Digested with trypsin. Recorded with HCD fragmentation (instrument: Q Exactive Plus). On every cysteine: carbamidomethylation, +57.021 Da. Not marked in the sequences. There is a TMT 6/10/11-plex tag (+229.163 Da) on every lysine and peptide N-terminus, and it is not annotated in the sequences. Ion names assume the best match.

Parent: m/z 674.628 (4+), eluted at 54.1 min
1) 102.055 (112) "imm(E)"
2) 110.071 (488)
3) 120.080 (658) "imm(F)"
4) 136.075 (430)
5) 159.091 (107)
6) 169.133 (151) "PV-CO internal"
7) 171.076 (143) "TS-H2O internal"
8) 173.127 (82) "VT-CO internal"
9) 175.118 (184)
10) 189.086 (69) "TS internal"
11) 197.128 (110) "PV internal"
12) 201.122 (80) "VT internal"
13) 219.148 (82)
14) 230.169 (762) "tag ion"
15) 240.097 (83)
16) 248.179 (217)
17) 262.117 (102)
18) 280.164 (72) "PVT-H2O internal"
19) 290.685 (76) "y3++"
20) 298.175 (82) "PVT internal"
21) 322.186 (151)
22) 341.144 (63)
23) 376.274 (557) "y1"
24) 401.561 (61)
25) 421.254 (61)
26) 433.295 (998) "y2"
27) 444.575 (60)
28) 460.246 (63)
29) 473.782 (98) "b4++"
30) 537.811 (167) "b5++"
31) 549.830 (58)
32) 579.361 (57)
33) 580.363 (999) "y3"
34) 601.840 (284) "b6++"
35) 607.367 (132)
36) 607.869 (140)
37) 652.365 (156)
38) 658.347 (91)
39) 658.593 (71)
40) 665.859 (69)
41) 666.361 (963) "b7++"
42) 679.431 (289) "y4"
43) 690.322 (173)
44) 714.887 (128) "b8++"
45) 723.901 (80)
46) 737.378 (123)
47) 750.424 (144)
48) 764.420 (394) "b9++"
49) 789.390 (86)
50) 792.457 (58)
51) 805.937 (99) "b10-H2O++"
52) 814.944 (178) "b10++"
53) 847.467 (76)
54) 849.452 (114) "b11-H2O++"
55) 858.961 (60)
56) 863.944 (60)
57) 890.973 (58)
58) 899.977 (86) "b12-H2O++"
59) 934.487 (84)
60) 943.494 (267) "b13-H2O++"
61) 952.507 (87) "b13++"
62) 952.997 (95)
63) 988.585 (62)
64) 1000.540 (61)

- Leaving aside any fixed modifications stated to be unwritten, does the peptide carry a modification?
  No modification to report.

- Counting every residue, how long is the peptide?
  Residues: 18.

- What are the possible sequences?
  TEEKQQEPVTSTSLVFGK (confidence 99%)

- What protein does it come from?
  Nuclear pore complex protein Nup153 (Nup153, E9Q3G8), residues 1092 to 1109.

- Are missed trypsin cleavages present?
  After K4; 1 in total.

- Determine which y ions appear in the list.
  y1, y2, y3 and y4.

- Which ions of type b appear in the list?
  b4, b5, b6, b7, b8, b9, b10 and b13.